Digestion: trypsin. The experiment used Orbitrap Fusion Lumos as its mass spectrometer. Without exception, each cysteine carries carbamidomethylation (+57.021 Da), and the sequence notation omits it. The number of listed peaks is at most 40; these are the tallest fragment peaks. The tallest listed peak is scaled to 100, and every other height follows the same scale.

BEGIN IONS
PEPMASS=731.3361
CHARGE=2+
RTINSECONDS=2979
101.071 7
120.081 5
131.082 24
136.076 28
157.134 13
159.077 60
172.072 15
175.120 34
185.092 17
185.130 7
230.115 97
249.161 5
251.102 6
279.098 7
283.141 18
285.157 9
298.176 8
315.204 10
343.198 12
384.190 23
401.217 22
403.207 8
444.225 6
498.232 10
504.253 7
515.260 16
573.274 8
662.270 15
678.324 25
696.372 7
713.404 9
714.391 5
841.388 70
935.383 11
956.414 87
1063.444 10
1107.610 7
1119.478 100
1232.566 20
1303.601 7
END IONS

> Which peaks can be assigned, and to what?
- y1 +R, 175.120
- y3 +PE, 401.217
- y4 +N, 515.260
- y5 +Y, 678.324
- y6 +Y, 841.388
- y7 +D, 956.414
- y8 +Y, 1119.478
- y9 +L, 1232.566
- y10 +A, 1303.601
- b2 +SA, 159.077
- b3 +A, 230.115
- b4 +L, 343.198
- y3-NH3, 384.190
- y4-NH3, 498.232
- a2, 131.082
- a4, 315.204
- internal AL-CO, 157.134
- internal AL, 185.130
- internal YD-CO, 251.102
- internal YD, 279.098
- immonium Y, 136.076

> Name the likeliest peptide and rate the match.
SAALYDYYNPER - 99%

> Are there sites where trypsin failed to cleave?
The peptide contains none.